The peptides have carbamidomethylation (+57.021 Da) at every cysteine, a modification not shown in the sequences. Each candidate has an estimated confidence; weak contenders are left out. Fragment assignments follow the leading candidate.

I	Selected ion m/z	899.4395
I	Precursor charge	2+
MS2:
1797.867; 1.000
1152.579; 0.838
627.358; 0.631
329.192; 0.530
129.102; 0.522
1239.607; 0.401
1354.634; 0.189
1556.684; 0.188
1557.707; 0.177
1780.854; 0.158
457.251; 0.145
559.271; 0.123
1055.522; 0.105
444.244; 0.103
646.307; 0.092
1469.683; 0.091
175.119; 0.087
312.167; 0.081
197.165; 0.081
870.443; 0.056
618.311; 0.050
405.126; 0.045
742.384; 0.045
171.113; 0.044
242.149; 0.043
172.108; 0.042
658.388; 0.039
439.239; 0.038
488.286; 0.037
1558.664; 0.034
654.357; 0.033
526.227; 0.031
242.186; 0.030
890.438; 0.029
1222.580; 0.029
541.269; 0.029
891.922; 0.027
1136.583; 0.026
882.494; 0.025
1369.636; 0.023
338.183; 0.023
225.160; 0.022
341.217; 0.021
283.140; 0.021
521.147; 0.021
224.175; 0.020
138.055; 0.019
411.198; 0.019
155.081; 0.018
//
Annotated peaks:
* 175.119 = y1
* 329.192 = y3
* 457.251 = y4
* 627.358 = y6
* 742.384 = y7
* 870.443 = y8
* 1055.522 = y10
* 1152.579 = y11
* 1239.607 = y12
* 1354.634 = y13
* 1556.684 = y15
* 242.186 = b2
* 444.244 = b4
* 559.271 = b5
* 646.307 = b6
* 1469.683 = b14
* 312.167 = y3-17
* 439.239 = y4-18
* 1222.580 = y12-17
* 224.175 = b2-18
* 225.160 = b2-17
* 618.311 = a6
* 890.438 = prec-18(2+)
* 1797.867 = prec
* 155.081 = int PG
* 171.113 = int GI
* 242.149 = int IQ
* 283.140 = int PGQ
* 405.126 = int SDDS
* 411.198 = int PGQQ
* 526.227 = int PGQQD
Shortlist: {"KISDDSPGQQDGIQPGR": "almost certain"}
Chemical formula: C73H120N24O29
Precursor error: -0.5 ppm
Backbone bonds with an ion: 11 of 16
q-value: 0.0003
Species: Nematostella vectensis

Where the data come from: Organism(s): Nematostella vectensis. Protein digestion was performed with trypsin. The mass spectrometer was Q Exactive. Fragment m/z values are singly charged equivalents where a charge could be assigned, and as recorded otherwise.